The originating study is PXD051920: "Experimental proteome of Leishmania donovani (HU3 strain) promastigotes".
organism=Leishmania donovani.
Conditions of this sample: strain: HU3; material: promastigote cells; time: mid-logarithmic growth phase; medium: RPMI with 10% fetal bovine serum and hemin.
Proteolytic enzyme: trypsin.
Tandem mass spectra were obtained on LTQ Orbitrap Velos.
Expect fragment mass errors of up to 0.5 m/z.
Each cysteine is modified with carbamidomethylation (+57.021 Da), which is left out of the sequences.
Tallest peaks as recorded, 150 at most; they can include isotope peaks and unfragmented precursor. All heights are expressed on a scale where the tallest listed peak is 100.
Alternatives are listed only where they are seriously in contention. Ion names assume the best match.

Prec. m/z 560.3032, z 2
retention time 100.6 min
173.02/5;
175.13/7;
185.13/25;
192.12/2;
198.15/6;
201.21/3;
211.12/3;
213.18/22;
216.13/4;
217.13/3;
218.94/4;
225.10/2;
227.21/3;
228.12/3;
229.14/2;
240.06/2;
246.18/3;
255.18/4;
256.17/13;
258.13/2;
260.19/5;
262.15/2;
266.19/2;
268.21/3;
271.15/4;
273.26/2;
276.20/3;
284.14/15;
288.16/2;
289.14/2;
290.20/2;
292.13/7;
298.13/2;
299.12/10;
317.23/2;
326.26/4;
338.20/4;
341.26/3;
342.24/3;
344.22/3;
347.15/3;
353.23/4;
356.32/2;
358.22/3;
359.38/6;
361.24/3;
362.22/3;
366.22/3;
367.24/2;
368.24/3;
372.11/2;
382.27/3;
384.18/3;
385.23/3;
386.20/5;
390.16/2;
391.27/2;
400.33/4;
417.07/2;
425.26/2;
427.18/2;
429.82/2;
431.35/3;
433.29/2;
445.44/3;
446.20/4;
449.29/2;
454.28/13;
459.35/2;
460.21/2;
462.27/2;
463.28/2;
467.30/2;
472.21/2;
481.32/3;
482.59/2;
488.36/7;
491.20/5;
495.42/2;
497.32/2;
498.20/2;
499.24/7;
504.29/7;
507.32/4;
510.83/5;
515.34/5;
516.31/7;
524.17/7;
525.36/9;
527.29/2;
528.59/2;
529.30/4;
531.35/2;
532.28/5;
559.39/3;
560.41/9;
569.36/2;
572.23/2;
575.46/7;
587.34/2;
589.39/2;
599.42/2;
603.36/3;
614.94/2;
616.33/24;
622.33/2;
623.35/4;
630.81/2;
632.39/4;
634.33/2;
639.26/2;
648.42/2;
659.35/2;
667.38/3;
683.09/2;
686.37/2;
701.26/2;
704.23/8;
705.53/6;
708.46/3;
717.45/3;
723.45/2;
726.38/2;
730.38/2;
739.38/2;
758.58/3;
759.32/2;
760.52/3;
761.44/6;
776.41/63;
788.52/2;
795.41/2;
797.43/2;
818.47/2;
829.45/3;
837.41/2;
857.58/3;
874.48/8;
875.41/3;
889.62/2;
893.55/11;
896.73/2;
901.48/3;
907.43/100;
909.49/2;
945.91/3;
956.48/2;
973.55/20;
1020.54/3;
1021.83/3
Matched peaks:
mz,ion
185.13,a2
213.18,b2
246.18,y2
326.26,b3-H2O
341.26,y3-H2O
342.24,y3-NH3
344.22,b3
359.38,y3
454.28,y8++
488.36,y4
504.29,b4
616.33,y6
632.39,b6
761.44,b7
776.41,y7
874.48,b8
875.41,b8 M+1
907.43,y8
973.55,b9
1020.54,y9
Best match: VLMCAGELVK 0.99
Theoretical neutral mass: 1118.5828 Da
Precursor mass error: +8.1 ppm
Explained intensity: 43%
Bond coverage: 8 of 9
Observed mass: 1118.592 Da